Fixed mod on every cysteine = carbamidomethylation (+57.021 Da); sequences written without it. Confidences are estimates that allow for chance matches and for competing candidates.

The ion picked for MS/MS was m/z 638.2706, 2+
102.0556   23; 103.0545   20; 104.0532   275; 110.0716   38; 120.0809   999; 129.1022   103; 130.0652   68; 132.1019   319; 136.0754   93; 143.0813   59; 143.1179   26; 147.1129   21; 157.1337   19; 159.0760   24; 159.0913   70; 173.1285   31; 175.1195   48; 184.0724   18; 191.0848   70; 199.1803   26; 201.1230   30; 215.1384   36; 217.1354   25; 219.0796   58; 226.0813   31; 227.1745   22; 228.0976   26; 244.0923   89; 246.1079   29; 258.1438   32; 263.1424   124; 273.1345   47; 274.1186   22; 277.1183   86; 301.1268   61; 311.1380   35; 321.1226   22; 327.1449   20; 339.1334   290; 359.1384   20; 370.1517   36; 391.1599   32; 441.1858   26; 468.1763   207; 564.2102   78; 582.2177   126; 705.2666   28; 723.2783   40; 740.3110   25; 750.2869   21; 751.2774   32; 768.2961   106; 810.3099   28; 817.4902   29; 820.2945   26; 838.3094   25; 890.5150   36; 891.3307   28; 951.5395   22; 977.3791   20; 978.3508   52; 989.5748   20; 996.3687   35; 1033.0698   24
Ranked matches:
- (+27.99)-YFENWSASMI (very likely)
Modifications: formylation on the N-terminus; Chemical formula: C59H78N12O18S; Theoretical neutral mass: 1274.5278 Da; Precursor mass error: -0.9 ppm; Neutral mass: 1274.527 Da
Assignments:
| m/z | ion |
|---|---|
| 132.1019 | y1 |
| 263.1424 | y2 |
| 339.1334 | b2 |
| 468.1763 | b3 |
| 582.2177 | b4 |
| 768.2961 | b5 |
| 321.1226 | b2-H2O |
| 564.2102 | b4-H2O |
| 750.2869 | b5-H2O |
| 751.2774 | b5-NH3 |
| 838.3094 | b6-NH3 |
| 996.3687 | b8-NH3 |
| 311.1380 | a2 |
| 159.0760 | int(SA) |
| 191.0848 | int(SM-CO) |
| 219.0796 | int(SM) |
| 226.0813 | int(EN-H2O) |
| 228.0976 | int(SAS-H2O) |
| 244.0923 | int(EN) |
| 246.1079 | int(SAS) |
| 273.1345 | int(NW-CO) |
| 274.1186 | int(WS) |
| 277.1183 | int(FE) |
| 301.1268 | int(NW) |
| 391.1599 | int(FEN) |
| 102.0556 | imm. E |
| 104.0532 | imm. M |
| 120.0809 | imm. F |
| 136.0754 | imm. Y |
| 159.0913 | imm. W |

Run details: The material is from Mus musculus. The protein sample was treated with trypsin for digestion.